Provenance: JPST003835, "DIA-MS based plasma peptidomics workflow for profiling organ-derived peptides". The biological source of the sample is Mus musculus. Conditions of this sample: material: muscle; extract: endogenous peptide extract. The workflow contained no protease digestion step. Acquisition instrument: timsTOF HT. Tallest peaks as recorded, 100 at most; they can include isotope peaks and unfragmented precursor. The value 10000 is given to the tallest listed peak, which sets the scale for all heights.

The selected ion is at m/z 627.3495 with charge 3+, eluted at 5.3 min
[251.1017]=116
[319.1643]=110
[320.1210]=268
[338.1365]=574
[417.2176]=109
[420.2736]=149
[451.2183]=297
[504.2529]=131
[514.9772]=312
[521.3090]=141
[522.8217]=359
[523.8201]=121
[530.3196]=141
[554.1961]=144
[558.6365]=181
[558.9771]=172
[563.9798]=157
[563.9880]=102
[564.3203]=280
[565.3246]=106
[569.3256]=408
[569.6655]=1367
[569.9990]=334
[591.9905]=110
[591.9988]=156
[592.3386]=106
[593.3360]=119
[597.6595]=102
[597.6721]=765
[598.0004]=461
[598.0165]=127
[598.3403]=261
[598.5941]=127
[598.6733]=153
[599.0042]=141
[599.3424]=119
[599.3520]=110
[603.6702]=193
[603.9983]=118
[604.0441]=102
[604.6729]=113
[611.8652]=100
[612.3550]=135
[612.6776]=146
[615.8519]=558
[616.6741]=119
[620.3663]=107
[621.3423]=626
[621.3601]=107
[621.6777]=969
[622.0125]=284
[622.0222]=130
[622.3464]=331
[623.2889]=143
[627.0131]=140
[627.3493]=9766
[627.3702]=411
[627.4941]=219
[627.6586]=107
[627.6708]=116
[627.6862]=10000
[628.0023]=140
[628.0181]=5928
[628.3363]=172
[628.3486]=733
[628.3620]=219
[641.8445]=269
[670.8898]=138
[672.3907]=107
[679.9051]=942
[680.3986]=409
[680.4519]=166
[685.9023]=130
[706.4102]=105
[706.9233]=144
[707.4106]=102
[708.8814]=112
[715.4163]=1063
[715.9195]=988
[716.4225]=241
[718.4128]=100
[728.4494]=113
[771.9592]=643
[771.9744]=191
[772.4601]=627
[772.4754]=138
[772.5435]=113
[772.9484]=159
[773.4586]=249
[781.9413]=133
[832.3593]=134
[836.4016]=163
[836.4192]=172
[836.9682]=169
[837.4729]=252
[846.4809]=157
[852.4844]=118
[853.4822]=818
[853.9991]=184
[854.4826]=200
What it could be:
* SSYLAKADQKRGKKQTA, very high, 99%
Molecular formula: C80H138N26O26
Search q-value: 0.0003
Protein: Troponin T, fast skeletal muscle (Tnnt3, Q9QZ47)
Protein positions: 169-185
Neutral mass: 1879.027 Da
Fragment annotation:
mz,ion
319.16,y3
522.82,y9++
615.85,y11++
679.91,y12++
715.42,y13++
771.96,y14++
514.98,y14+++
853.48,y15++
598.34,y16+++
338.14,b3
451.22,b4
836.42,b8
670.89,y12-H2O++
706.41,y13-H2O++
320.12,b3-H2O
504.25,b5-H2O
708.88,b13-NH3++
772.95,b14-NH3++
836.97,b15-NH3++
621.34,precursor-H2O+++
621.68,precursor-NH3+++
627.35,precursor+++
251.10,SY internal
598.67,y16+++ M+1
599.00,y16+++ M+2
599.34,y16+++ M+3
622.01,precursor-NH3+++ M+1
622.35,precursor-NH3+++ M+2
715.92,y13++ M+1
716.42,y13++ M+2
772.46,y14++ M+1
837.47,b15-NH3++ M+1